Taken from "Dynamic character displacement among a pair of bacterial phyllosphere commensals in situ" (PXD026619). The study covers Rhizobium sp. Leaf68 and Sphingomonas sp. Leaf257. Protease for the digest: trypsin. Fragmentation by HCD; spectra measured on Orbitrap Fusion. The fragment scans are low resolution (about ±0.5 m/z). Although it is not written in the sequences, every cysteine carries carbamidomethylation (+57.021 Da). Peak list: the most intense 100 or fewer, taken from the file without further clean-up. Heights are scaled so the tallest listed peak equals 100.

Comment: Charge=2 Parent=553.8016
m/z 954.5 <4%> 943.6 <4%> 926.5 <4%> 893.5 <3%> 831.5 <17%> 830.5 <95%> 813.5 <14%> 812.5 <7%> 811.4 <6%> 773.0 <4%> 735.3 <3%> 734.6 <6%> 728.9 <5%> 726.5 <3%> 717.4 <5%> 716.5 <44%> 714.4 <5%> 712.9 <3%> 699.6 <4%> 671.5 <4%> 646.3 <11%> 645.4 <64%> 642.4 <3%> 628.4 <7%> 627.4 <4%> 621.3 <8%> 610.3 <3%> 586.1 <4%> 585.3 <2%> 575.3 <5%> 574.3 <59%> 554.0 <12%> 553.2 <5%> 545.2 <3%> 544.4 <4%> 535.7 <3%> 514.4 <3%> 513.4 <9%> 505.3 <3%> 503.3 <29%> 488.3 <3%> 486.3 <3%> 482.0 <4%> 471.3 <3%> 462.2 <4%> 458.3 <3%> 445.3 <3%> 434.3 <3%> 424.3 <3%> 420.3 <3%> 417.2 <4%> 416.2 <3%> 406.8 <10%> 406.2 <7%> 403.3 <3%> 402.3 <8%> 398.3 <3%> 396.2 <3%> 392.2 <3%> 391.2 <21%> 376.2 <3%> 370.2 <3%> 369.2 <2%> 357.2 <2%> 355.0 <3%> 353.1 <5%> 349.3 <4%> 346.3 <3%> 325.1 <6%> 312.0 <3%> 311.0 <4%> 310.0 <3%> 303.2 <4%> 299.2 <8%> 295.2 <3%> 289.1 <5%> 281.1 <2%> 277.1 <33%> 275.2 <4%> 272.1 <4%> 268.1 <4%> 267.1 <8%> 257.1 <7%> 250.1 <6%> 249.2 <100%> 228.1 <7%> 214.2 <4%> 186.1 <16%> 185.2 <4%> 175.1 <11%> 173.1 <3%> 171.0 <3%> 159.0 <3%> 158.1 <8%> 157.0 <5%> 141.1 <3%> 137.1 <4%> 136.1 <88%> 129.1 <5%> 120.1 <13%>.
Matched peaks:
175.1 → y1
289.1 → y2
402.3 → y3
503.3 → y4
574.3 → y5
645.4 → y6
716.5 → y7
830.5 → y8
943.6 → y9
277.1 → b2
391.2 → b3
462.2 → b4
158.1 → y1-NH3
272.1 → y2-NH3
486.3 → y4-NH3
627.4 → y6-H2O
628.4 → y6-NH3
813.5 → y8-NH3
406.8 → y8-H2O^2
926.5 → y9-NH3
445.3 → b4-NH3
249.2 → a2
434.3 → a4
392.2 → b3 13C
575.3 → y5 13C
646.3 → y6 13C
717.4 → y7 13C
831.5 → y8 13C
Putative peptide: YLNAAATLNR
Probability: 99%
Mods: none
Share of listed intensity explained: 59%
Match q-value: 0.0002
Observed mass: 1105.589 Da